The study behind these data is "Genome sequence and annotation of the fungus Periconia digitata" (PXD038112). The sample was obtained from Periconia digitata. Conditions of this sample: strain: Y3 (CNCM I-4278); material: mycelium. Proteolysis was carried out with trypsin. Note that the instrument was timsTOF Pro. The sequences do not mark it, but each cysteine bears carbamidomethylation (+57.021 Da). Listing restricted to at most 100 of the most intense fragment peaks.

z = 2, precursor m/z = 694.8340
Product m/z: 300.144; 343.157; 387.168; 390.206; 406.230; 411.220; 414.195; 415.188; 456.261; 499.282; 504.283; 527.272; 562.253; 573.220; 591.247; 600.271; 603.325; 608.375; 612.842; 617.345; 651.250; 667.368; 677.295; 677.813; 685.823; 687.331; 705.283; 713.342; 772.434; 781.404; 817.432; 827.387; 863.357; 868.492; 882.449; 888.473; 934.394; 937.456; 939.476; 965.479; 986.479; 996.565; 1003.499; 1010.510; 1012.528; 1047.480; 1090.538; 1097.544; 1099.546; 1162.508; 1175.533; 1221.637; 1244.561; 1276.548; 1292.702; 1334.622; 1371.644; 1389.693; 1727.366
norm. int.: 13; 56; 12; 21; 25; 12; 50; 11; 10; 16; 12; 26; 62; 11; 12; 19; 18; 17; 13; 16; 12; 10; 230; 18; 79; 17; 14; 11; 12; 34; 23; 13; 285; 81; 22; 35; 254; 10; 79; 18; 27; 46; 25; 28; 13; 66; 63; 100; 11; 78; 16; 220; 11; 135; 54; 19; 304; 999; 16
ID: QYSAGTDFISATK [90%]
PTMs: none | Molecular formula: C61H93N15O22 | Theoretical neutral mass: 1387.6620 Da | Precursor mass error: -6.1 ppm | Intensity explained: 10% | Bonds covered: 6 of 12 | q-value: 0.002 | From protein: Methyltransferase domain-containing protein (PDIGIT_LOCUS4448, A0A9W4U9A0) | Organism: Periconia digitata | Precursor neutral mass: 1387.653 Da
Annotation:
y4	406.23
b6-NH3	591.25
p-H2O++	685.82
b7-H2O	705.28
y7	781.40
y8	882.45
y9	939.48
y10	1010.51
y11	1097.54